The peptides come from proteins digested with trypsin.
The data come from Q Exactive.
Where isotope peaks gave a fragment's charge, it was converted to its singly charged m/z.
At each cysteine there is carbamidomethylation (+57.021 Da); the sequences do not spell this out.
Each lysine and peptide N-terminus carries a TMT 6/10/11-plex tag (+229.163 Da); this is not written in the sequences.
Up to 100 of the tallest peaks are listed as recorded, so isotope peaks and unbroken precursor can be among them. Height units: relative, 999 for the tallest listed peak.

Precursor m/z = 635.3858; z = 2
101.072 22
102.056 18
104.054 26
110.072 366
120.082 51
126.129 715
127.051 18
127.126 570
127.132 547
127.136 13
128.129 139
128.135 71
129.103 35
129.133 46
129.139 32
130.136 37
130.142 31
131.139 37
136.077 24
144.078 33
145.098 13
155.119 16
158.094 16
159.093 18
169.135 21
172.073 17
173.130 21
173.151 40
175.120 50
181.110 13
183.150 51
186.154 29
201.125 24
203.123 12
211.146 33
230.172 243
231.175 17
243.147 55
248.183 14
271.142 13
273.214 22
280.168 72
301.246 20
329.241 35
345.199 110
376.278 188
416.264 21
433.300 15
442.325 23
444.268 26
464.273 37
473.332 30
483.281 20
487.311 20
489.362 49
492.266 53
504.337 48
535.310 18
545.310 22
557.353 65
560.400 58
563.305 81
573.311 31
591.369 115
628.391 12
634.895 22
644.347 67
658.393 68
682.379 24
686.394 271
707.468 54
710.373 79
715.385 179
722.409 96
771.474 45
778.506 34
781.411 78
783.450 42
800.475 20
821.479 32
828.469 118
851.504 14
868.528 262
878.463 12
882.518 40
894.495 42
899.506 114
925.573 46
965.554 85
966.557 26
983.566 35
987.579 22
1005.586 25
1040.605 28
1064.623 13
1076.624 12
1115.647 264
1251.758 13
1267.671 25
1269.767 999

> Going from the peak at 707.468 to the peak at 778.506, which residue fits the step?
The observed gap, 71.038, agrees with the residue mass of alanine (A), 71.037.

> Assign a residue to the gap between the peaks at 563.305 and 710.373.
Between the peaks lies a gap of 147.068, matching phenylalanine (F), for which the residue mass is 147.068.

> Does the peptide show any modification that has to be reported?
No, nothing to report.

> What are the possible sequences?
{"DFAFALK": 0.99}

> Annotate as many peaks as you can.
120.08,imm F
126.13,tag reporter
127.13,tag reporter
127.13,tag reporter
127.14,tag reporter
128.13,tag reporter
128.14,tag reporter
129.13,tag reporter
129.14,tag reporter
130.14,tag reporter
130.14,tag reporter
131.14,tag reporter
230.17,tag ion
231.18,tag ion isotope
345.20,b1
376.28,y1
464.27,a2
489.36,y2
492.27,b2
535.31,a3
560.40,y3
563.31,b3
682.38,a4
707.47,y4
710.37,b4
778.51,y5
781.41,b5
894.50,b6
925.57,y6
1269.77,precursor